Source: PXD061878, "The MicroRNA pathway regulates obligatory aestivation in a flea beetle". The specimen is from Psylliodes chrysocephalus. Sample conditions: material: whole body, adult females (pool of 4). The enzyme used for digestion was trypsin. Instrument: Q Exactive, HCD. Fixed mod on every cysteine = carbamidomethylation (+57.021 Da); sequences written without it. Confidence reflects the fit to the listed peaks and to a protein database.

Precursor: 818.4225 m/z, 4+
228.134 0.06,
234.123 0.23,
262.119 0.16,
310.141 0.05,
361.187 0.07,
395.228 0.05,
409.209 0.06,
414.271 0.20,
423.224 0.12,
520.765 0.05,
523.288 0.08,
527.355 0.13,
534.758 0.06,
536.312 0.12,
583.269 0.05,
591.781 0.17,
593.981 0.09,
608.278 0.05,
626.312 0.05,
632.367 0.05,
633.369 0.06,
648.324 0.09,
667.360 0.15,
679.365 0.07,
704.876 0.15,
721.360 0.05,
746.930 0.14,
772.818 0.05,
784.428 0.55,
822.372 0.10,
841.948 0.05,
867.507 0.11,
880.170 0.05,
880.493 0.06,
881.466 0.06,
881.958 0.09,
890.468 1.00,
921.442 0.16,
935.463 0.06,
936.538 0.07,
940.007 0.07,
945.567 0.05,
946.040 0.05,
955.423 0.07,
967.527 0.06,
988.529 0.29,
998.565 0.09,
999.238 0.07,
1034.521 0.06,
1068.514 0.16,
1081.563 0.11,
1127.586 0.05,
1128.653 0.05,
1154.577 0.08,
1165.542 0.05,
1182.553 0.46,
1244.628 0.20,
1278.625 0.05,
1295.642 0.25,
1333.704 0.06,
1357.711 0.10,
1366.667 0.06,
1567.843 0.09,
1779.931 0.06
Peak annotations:
414.271,y4
527.355,y5 +L
880.493,y8 +HTD
967.527,y9 +S
1081.563,y10 +N
1244.628,y11 +Y
1357.711,y12 +I
679.365,y12 2+
1567.843,y14 +PI
784.428,y14 2+
523.288,y14 3+
841.948,y15 2+ +D
1779.931,y16 +P
890.468,y16 2+
593.981,y16 3+
940.007,y17 2+ +V
988.529,y18 2+ +P
262.119,b2 +NF
361.187,b3 +V
955.423,b8
1068.514,b9 +L
534.758,b9 2+
1182.553,b10 +N
591.781,b10 2+
1295.642,b11 +I
648.324,b11 2+
881.466,y16-H2O 2+
881.958,y16-NH3 2+
583.269,b10-NH3 2+
234.123,a2
228.134,internal-LN
310.141,internal-PDP
409.209,internal-PVPD
423.224,internal-PDPI
536.312,internal-PDPII
Candidate sequences:
  NFVDVHQDLNIPVPDPIIYNSHTDLPVAK | almost certain, 99%
Elemental formula: C149H228N38O45; Calculated mass: 3269.6721 Da; Precursor mass error: -3.4 ppm; Share of listed intensity explained: 72%; Bonds covered: 17 of 28; Protein's organism: Psylliodes chrysocephalus